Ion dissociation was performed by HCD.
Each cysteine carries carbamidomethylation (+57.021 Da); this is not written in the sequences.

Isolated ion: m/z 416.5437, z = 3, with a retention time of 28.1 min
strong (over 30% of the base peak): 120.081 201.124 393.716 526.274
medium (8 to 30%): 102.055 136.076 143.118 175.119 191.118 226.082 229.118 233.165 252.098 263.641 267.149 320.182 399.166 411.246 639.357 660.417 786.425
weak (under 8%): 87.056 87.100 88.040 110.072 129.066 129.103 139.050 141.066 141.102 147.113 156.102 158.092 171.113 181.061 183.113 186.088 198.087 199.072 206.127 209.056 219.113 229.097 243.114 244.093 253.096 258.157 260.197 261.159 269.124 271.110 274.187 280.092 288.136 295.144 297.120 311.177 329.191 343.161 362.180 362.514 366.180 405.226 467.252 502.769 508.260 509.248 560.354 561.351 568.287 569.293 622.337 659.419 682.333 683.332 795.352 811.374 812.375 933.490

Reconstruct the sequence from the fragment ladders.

The precursor's neutral mass is 1246.609 Da, given m/z 416.5437 and charge 3+.

y ions, from the C-terminus, starting at water plus a proton (19.018):
y1 175.119: +156.101 = R
y2 274.187: +99.068 = V
y3 411.246: +137.059 = H
y4 526.274: +115.028 = D
y5 639.357: +113.083 = L/I
y6 786.425: +147.068 = F
y7 933.490: +147.065 = F
Intact peptide (MH+) less the final y ion: 314.13 = a mass that would fit Q + W

That gives {314.13}FFLDHVR; these steps do not settle the rest. Read L as L or I.

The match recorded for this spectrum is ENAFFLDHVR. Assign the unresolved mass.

314.13: ENA, 314.123 by calculation
The peptide's calculated mass is 1246.609 Da.

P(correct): 99%
Annotation: immonium N 87.056; immonium D 88.040; a(1)+ 102.055; immonium H 110.072; immonium F 120.081; y(1)-NH3+ 158.092; y(1)+ 175.119; NA internal 186.088; AF-CO internal 191.118; LD-CO internal 201.124; y(3)++ 206.127; AF internal 219.113; b(2)-H2O+ 226.082; LD internal 229.118; FL-CO internal 233.165; b(2)+ 244.093; DH internal 253.096; FL internal 261.159; y(4)++ 263.641; FF-CO internal 267.149; y(2)+ 274.187; FF internal 295.144; b(3)-H2O+ 297.120; y(5)-H2O++ 311.177; y(5)++ 320.182; AFF internal 366.180; y(6)++ 393.716; y(3)+ 411.246; y(7)++ 467.252; y(8)++ 502.769; y(4)-H2O+ 508.260; y(4)-NH3+ 509.248; y(4)+ 526.274; y(5)-NH3+ 622.337; y(5)+ 639.357; y(6)+ 786.425; y(7)+ 933.490